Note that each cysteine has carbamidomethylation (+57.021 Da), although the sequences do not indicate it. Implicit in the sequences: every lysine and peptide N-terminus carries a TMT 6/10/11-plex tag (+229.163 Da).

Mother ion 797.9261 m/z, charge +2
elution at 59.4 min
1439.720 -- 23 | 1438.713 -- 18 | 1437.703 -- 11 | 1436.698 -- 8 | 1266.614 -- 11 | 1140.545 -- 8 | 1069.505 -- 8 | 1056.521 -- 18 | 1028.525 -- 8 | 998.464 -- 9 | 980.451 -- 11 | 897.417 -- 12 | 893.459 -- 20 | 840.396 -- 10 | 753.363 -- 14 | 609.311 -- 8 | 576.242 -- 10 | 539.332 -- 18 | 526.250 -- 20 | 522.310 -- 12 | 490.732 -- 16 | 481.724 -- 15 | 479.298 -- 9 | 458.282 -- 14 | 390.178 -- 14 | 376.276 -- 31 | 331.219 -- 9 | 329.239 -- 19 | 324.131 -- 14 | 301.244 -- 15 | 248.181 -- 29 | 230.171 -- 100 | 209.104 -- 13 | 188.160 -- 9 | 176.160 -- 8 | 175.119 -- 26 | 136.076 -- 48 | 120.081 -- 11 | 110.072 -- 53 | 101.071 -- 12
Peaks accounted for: 175.119 y1 +R, 539.332 y5, 1266.614 y11, 329.239 b1 +V, 458.282 b2 +E, 893.459 b6, 1056.521 b7 +Y, 522.310 y5-NH3, 301.244 a1, 1028.525 a7, 120.081 Imm-F, 136.076 Imm-Y, 230.171 whole tag
Suggested sequence: VESFSNYPPLGR
Match probability: 0.75
Precursor neutral mass: 1593.838 Da

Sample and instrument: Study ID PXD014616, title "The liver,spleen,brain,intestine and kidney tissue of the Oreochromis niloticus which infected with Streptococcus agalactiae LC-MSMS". Biological source: Oreochromis niloticus niloticus. Nile tilapia were infected with a virulent Streptococcus agalactiae strain (HN016) or its attenuated passage-derived strain (YM001), alongside uninfected controls, to study how the pathogen causes acute meningitis. Host tissues were analysed by TMT-labelled quantitative proteomics with high-pH peptide fractionation. Cleavage enzyme: trypsin. Setup: Q Exactive, HCD.